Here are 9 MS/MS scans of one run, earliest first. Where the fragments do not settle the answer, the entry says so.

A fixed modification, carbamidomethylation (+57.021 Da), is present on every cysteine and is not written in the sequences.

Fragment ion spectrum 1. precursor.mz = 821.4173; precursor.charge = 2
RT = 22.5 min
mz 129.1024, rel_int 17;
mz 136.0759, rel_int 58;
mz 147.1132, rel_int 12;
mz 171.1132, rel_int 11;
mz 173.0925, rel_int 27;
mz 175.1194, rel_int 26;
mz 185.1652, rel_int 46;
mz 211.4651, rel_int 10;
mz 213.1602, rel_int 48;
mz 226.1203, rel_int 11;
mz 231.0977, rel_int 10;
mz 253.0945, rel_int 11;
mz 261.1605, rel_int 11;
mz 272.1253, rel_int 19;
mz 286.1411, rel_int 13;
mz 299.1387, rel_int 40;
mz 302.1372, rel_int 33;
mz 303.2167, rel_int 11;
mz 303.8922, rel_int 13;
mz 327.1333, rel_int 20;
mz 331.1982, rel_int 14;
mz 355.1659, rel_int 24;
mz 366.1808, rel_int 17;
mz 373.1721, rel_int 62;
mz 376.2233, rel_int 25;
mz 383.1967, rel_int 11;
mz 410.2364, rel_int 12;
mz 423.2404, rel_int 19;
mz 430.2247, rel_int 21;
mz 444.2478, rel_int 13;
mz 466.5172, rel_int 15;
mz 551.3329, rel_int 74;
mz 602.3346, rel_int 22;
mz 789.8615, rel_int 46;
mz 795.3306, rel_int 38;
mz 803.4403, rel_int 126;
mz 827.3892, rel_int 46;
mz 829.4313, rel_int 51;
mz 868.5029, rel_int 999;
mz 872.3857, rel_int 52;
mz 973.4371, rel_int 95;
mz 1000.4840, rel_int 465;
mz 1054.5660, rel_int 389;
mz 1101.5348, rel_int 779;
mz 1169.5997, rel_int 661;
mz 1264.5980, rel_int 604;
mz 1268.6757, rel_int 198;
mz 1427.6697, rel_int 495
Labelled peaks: y1 at 147.11, y2 at 303.22, y4 at 551.33, y6 at 829.43, y8 at 1000.48, y9 at 1101.53, y10 at 1264.60, y11 at 1427.67, b2 at 213.16, b3 at 376.22, y1-H2O at 129.10, a2 at 185.17, int. YY-CO at 299.14, int. YY at 327.13, imm Y at 136.08
Interpretation: LVYYTGNYDTFRK as its M+2 isotope
ID confidence: 99%
Chemical formula: C77H110N18O22 | Intensity explained: 47% | From protein: ABC transporter domain-containing protein (PPAR00522_LOCUS490, A0A7S0UP19)

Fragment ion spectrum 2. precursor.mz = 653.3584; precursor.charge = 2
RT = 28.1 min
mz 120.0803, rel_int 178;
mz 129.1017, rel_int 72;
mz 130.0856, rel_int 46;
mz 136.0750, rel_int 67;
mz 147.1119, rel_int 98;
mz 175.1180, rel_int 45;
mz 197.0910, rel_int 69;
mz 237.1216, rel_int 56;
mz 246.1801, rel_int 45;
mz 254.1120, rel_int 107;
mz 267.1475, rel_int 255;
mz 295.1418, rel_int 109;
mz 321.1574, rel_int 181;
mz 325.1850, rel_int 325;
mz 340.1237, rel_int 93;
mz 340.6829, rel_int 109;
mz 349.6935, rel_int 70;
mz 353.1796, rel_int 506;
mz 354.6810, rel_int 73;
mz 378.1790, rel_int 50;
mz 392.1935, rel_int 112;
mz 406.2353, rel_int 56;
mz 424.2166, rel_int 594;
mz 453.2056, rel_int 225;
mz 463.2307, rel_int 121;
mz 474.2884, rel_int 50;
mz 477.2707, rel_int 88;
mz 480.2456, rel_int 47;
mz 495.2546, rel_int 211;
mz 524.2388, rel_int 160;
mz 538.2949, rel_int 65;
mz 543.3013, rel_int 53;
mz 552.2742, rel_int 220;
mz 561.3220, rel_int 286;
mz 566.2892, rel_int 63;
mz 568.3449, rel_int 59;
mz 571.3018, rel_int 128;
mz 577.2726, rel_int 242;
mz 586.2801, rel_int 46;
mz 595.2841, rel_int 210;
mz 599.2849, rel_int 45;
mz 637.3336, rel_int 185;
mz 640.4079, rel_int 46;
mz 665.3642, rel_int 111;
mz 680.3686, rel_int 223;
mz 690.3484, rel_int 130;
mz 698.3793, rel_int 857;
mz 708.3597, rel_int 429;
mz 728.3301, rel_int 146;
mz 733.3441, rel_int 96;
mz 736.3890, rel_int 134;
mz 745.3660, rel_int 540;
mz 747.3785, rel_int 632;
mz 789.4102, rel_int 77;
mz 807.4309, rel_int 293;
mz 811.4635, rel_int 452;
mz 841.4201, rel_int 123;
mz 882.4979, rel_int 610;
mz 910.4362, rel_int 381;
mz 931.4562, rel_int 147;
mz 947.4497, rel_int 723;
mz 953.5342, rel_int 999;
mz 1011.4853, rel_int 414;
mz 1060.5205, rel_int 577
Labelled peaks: y1 at 147.11, y2 at 246.18, y4 at 474.29, y5 at 561.32, y6 at 698.38, y6(2+) at 349.69, y7 at 811.46, y7(2+) at 406.24, y8 at 882.50, y9 at 953.53, y9(2+) at 477.27, b2 at 197.09, b3 at 254.11, b4 at 353.18, b5 at 424.22, b6 at 495.25, b10 at 947.45, y1-H2O at 129.10, y1-NH3 at 130.09, y6-H2O at 680.37, b12-H2O(2+) at 571.30, a4 at 325.19, int. HSD at 340.12, int. IHSD at 453.21
Interpretation: VN(-17.03)GVAAIHSDIVK
ID confidence: 70%

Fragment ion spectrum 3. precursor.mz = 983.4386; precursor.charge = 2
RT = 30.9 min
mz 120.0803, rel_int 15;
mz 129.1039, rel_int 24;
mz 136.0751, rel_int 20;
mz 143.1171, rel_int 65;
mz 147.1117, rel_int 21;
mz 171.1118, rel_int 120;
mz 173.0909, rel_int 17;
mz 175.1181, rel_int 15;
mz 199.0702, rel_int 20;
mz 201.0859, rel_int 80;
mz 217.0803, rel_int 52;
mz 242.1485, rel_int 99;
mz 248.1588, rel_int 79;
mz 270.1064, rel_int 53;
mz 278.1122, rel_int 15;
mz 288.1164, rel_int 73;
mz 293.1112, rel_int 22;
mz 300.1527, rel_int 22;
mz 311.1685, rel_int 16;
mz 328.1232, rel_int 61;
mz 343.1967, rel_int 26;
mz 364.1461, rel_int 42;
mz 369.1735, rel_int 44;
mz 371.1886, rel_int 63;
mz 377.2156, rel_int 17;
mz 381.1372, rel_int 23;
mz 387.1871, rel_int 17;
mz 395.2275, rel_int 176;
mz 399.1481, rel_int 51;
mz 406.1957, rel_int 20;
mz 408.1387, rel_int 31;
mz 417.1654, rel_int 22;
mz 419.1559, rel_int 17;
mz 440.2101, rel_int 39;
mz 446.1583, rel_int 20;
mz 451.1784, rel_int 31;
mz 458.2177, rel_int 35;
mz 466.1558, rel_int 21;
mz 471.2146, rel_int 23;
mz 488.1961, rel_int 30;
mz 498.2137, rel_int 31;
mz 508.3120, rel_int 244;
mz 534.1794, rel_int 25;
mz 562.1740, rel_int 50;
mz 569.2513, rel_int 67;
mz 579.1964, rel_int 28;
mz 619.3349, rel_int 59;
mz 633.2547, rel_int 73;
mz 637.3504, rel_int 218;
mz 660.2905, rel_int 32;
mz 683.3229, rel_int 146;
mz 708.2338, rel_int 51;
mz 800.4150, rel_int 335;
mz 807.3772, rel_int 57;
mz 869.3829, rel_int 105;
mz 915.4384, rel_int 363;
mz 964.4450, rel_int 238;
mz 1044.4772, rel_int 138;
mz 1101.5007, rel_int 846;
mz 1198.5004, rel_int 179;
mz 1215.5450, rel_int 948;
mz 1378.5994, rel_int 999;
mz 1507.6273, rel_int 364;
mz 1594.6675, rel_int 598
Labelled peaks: y1 at 147.11, y2 at 248.16, y3 at 395.23, y4 at 508.31, y5 at 637.35, y6 at 800.42, y7 at 915.44, y8 at 1044.48, y9 at 1101.50, y10 at 1215.55, y11 at 1378.60, y12 at 1507.63, y13 at 1594.67, b2 at 171.11, b3 at 242.15, b4 at 371.19, b5 at 458.22, y3-H2O at 377.22, y5-H2O at 619.33, y10-NH3 at 1198.50, b5-H2O at 440.21, b6-H2O at 569.25, a2 at 143.12, a4 at 343.20, int. AE-CO at 173.09, int. ES-H2O at 199.07, int. AE at 201.09, int. ES at 217.08, int. AES-H2O at 270.11, int. YN at 278.11, int. AES at 288.12, int. EY at 293.11, int. VAE at 300.15, int. VAES at 387.19, int. YEL at 406.20, int. EDY at 408.14, imm F at 120.08, imm Y at 136.08
Interpretation: AVAESEYNGEDYELFTK as its M+1 isotope
ID confidence: 99%
Chemical formula: C87H125N19O33 | Intensity explained: 84% | From protein: Large ribosomal subunit protein uL4 C-terminal domain-containing protein (PPAR00522_LOCUS1635, A0A7S0UQD0)

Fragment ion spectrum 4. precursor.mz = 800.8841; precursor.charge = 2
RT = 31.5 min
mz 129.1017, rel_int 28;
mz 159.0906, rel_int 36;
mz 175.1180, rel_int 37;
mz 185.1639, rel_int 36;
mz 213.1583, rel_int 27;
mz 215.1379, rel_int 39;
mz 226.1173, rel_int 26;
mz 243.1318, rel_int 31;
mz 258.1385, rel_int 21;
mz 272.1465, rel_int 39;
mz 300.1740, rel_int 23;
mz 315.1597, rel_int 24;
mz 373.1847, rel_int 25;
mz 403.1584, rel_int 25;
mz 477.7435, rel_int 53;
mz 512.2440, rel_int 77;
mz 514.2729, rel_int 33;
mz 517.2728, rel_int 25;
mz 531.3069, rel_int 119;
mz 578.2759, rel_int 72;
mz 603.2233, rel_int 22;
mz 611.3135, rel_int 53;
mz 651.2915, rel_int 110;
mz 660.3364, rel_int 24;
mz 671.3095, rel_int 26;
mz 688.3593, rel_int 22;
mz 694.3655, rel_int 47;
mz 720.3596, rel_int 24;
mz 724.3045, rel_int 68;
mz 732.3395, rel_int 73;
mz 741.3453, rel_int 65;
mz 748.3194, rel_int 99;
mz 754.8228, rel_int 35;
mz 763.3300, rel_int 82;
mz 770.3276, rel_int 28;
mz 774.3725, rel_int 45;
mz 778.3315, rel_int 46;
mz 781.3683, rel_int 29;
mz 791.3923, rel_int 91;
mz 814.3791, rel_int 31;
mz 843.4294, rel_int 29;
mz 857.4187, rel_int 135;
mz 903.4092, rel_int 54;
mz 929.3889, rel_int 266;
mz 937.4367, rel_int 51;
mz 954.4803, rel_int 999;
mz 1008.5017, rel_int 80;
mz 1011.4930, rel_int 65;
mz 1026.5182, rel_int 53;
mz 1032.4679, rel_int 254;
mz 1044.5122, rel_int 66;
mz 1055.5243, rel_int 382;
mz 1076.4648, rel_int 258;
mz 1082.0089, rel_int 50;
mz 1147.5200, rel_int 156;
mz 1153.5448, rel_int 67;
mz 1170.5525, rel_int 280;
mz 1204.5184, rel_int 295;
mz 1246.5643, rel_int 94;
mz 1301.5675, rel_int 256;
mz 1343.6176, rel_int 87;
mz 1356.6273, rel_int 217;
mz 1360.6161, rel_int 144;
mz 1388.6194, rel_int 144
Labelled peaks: y1 at 175.12, y4 at 531.31, y5 at 694.37, y6 at 857.42, y7 at 954.48, y7(2+) at 477.74, y8 at 1055.52, y9 at 1170.55, y10 at 1356.63, b2 at 243.13, y4-NH3 at 514.27, a2 at 215.14, int. WDT at 403.16, imm W at 159.09
Interpretation: LEWDTPYYPMKR as its M+2 isotope
ID confidence: 99%
Chemical formula: C75H107N17O20S | Intensity explained: 39% | From protein: UDP-glucose 6-dehydrogenase (PPAR00522_LOCUS13861, A0A7S0YIZ8)

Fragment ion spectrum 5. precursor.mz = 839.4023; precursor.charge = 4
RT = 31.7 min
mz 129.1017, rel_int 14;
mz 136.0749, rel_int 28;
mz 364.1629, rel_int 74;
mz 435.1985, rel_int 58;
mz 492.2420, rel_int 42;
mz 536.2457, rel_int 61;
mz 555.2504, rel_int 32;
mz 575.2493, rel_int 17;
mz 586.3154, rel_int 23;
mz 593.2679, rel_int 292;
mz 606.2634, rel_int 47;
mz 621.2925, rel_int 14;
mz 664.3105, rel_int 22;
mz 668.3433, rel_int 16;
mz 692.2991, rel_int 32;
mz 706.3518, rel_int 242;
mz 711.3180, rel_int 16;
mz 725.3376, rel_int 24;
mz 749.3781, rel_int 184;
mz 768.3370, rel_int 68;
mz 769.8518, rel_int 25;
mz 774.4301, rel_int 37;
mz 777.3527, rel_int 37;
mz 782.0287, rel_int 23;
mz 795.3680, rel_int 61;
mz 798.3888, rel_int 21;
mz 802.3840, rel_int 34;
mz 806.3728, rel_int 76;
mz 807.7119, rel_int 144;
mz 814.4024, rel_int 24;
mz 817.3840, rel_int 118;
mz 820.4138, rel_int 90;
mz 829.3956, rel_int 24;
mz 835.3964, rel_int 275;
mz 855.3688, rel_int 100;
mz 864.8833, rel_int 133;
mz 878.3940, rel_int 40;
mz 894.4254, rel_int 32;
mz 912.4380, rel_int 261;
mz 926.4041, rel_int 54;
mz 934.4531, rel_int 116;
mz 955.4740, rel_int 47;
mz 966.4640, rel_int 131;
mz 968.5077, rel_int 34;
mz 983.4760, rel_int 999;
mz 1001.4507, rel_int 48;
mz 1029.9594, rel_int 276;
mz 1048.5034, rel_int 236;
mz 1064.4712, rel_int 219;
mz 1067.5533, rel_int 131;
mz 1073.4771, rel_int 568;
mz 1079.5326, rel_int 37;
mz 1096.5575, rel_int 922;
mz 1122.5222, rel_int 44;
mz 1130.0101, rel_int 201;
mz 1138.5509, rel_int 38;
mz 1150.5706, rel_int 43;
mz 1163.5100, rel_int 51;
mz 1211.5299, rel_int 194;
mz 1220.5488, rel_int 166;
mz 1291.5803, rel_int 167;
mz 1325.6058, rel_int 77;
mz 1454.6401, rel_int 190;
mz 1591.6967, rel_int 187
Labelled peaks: y3 at 364.16, y4 at 435.20, y5 at 536.25, y6 at 593.27, y7 at 706.35, y8 at 835.40, y9 at 934.45, y10 at 1048.50, y12 at 1220.55, y13 at 1291.58, y14 at 1454.64, y15 at 1591.70, y16(2+) at 864.88, y19(2+) at 1001.45, y20(2+) at 1029.96, y21(2+) at 1073.48, y22(2+) at 1130.01, b5 at 586.32, b6 at 749.38, b7 at 912.44, b8 at 983.48, b8(2+) at 492.24, b9 at 1096.56, b22(3+) at 807.71, y1-H2O at 129.10, y6-H2O at 575.25, y8-H2O at 817.38, y21-H2O(2+) at 1064.47, b7-H2O at 894.43, b9-NH3 at 1079.53, b12-H2O(2+) at 668.34, imm Y at 136.07
Interpretation: KSQIEYYALLSGSSVHHYAGN(+0.98)NVELGTACGK
ID confidence: 90%
Other candidates: KSQIEYYALLSGSSVHHYAGNN(+0.98)VELGTACGK (10%)
These differ only in where the modification sits.
Chemical formula: C146H224N40O49S | Intensity explained: 79% | From protein: Ribosomal protein eL8/eL30/eS12/Gadd45 domain-containing protein (PPAR00522_LOCUS7773, A0A7S0YE62)

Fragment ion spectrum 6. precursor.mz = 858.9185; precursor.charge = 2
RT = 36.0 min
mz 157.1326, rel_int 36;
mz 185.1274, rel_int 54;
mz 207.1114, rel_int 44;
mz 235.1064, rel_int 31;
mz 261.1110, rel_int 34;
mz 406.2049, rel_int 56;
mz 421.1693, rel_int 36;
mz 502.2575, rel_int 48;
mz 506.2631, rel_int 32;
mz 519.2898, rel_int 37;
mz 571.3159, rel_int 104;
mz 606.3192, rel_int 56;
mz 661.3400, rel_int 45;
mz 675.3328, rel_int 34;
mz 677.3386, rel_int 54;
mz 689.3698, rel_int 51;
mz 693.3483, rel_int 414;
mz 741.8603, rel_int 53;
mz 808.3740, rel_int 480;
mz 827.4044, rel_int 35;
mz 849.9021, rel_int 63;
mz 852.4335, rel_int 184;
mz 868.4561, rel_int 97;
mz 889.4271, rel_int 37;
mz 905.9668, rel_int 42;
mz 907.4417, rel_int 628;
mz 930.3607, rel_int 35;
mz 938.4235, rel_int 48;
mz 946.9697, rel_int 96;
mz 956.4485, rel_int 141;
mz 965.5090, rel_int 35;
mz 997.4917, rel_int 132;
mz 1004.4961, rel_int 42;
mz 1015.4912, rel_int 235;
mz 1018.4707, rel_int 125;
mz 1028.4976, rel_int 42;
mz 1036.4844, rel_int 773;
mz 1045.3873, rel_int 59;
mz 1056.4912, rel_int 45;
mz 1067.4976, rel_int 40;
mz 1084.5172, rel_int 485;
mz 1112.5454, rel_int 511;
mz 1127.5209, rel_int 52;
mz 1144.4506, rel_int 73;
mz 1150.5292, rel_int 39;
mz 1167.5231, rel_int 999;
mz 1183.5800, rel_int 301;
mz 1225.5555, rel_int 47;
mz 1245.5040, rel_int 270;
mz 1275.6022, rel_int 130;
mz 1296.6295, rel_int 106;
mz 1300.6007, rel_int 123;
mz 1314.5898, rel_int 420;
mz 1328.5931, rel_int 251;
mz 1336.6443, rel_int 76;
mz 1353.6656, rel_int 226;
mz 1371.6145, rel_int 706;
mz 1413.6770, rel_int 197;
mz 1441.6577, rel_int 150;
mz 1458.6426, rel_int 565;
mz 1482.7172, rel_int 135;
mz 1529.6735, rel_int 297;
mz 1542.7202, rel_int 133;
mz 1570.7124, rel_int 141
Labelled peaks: y4 at 406.20, y5 at 519.29, y6 at 606.32, y7 at 693.35, y8 at 808.37, y9 at 907.44, y10 at 1036.48, y11 at 1167.52, y12 at 1314.59, y13 at 1371.61, y14 at 1458.64, y15 at 1529.67, b2 at 185.13, y5-NH3 at 502.26, y7-H2O at 675.33, y9-H2O at 889.43, y10-H2O at 1018.47, a2 at 157.13
Interpretation: ALASGFMEVDSSLGSSR as its M+3 isotope
ID confidence: 99%
Chemical formula: C71H116N20O27S | Intensity explained: 52% | From protein: PPM-type phosphatase domain-containing protein (PPAR00522_LOCUS8103, A0A7S0YI47)

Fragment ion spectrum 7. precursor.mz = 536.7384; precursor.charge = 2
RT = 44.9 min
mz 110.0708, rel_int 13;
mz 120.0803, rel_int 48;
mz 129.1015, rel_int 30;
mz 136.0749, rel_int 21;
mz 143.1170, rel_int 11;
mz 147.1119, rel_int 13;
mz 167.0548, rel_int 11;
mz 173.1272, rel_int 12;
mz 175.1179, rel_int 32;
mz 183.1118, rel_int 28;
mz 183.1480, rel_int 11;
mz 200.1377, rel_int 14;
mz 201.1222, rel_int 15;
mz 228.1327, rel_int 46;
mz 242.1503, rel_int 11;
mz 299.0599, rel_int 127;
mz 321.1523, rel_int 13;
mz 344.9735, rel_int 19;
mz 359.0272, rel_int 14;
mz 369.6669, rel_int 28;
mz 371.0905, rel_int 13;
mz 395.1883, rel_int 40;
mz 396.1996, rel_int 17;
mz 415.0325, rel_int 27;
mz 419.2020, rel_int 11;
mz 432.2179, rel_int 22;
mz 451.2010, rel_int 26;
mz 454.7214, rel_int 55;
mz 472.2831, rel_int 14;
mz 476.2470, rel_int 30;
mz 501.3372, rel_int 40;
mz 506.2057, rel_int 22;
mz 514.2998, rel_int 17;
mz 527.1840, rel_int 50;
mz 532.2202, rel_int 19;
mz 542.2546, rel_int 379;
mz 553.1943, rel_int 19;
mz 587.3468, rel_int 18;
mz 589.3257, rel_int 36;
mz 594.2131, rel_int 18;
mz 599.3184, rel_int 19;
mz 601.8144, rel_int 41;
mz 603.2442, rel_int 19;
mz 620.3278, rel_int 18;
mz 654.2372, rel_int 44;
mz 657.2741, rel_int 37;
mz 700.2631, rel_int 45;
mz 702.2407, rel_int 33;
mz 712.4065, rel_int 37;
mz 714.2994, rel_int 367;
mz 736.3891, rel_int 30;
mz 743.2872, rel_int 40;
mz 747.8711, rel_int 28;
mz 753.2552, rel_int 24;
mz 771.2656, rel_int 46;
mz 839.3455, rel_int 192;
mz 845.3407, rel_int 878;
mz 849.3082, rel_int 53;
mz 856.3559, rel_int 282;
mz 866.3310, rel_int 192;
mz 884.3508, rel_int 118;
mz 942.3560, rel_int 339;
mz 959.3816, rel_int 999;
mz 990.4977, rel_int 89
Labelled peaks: y6 at 657.27, y7 at 714.30, y8 at 845.34, y9 at 959.38, b2 at 228.13, b5 at 553.19, b6 at 700.26, b8 at 884.35, y9-NH3 at 942.36, b8-H2O at 866.33, a2 at 200.14, a8 at 856.36, int. SL-CO at 173.13, int. SL-H2O at 183.11, int. SL at 201.12, imm F at 120.08
Interpretation: INMGDFPSLG and a sodium ion in place of a proton (+21.982 Da), position not fixed by the fragments
ID confidence: 90%
From protein: Hyaluronan/mRNA-binding protein domain-containing protein (PPAR00522_LOCUS22062, A0A7S0YTW5)

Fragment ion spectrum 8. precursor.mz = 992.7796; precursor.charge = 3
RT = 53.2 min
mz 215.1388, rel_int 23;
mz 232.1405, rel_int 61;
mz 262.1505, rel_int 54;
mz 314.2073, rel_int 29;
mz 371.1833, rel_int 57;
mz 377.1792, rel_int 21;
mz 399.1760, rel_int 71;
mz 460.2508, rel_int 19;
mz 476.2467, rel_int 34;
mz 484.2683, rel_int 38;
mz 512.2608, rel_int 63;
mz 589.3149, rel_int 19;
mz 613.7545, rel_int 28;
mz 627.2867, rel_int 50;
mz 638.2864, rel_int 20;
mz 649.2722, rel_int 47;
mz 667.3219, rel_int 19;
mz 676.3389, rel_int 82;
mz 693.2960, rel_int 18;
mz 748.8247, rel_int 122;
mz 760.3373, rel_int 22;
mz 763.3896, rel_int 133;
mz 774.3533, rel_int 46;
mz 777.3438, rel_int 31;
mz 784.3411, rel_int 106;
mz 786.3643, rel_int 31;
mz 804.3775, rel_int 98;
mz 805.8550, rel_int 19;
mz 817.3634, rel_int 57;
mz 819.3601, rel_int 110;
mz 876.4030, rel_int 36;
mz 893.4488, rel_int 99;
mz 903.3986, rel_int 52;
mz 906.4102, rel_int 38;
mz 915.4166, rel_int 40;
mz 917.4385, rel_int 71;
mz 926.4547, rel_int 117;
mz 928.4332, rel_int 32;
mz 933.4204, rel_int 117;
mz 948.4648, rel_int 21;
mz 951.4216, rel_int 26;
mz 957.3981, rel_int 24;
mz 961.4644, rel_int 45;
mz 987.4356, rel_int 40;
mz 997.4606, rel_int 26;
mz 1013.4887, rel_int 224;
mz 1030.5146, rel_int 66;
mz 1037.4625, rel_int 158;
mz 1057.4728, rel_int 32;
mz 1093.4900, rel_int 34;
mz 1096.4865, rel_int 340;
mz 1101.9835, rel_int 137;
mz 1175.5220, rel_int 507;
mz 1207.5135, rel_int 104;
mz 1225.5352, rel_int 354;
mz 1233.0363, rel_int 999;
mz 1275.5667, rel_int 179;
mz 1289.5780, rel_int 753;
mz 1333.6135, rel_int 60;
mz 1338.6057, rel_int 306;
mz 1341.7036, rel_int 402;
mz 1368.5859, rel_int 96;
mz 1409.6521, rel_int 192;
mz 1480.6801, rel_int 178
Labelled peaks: y2 at 232.14, y4 at 460.25, y7 at 804.38, y8 at 933.42, y9 at 1096.49, y10 at 1225.54, y11 at 1338.61, y12 at 1409.65, y13 at 1480.68, y17(2+) at 951.42, y19(2+) at 1037.46, y20(2+) at 1101.98, y21(2+) at 1175.52, y22(2+) at 1233.04, y23(2+) at 1289.58, b4 at 399.18, b5 at 512.26, b6 at 627.29, b7 at 774.35, b8 at 903.40, b11(2+) at 613.75, b12(2+) at 649.27, b13 at 1368.59, b14(2+) at 748.82, b15(2+) at 784.34, b17(2+) at 876.40, y7-H2O at 786.36, y8-H2O at 915.42, y10-H2O at 1207.51, y20-NH3(2+) at 1093.49, b10-H2O at 1057.47, a4 at 371.18, a5 at 484.27
Interpretation: GFGHIDFETAEAAQAALEYEQSELDGR and a sodium ion in place of a proton (+21.982 Da), position not fixed by the fragments
ID confidence: 90%
From protein: RRM domain-containing protein (PPAR00522_LOCUS21286, A0A7S0VK70)

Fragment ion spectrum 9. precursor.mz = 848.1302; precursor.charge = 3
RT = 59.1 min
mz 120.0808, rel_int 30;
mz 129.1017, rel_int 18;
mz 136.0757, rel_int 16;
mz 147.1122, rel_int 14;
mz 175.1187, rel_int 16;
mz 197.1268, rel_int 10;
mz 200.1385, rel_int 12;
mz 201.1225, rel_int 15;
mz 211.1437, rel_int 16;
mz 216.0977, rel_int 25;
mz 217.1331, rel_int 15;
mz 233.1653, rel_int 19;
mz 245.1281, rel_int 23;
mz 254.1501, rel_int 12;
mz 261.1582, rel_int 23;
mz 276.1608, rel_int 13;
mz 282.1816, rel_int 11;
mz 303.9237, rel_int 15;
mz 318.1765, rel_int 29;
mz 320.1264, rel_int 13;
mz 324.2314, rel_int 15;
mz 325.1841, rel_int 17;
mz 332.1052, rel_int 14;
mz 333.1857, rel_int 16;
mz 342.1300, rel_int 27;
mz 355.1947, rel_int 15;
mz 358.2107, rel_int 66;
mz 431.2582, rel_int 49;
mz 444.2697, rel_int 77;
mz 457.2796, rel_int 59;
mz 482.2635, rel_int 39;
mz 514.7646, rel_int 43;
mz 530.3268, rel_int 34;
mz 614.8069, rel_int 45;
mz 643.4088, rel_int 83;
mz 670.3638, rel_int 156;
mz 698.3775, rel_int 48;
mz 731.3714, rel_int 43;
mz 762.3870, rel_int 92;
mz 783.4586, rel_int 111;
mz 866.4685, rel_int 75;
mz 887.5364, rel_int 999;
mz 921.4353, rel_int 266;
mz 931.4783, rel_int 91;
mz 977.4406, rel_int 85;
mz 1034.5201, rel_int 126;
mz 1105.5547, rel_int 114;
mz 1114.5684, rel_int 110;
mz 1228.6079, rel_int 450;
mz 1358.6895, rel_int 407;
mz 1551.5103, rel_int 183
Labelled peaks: y1 at 147.11, y2 at 261.16, y3 at 318.18, y4 at 431.26, y5 at 530.33, y6 at 643.41, y8 at 887.54, y8(2+) at 444.27, b6 at 670.36, b7 at 783.46, b10 at 1114.57, b11 at 1228.61, b11(2+) at 614.81, y1-H2O at 129.10, b2-H2O at 254.15, b4-H2O at 482.26, int. VP at 197.13, int. LS at 201.12, int. SQ at 216.10, int. PF-CO at 217.13, int. PF at 245.13, int. QVP at 325.18, int. SDE at 332.11, int. PFL at 358.21, int. VPFL at 457.28, imm F at 120.08
Interpretation: KE(+14.02)LDGLLSDENLSQVPFLVLGNK
ID confidence: 50%
Other candidates: KELD(+14.02)GLLSDENLSQVPFLVLGNK (20%); K(+14.02)ELDGLLSDENLSQVPFLVLGNK (15%)
These differ only in where the modification sits.
From protein: Uncharacterized protein (PPAR00522_LOCUS21016, A0A7S0VK49)

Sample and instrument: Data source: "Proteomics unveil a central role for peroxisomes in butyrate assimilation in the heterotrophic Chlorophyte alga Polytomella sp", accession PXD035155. The sample material stems from Polytomella sp. SAG 198.80. Conditions of this sample: strain: SAG 198.80; material: cells; medium: HAP medium with acetate (1 gC/L); time: exponential growth phase. The sample was digested using trypsin. The mass spectrometer was Q Exactive HF.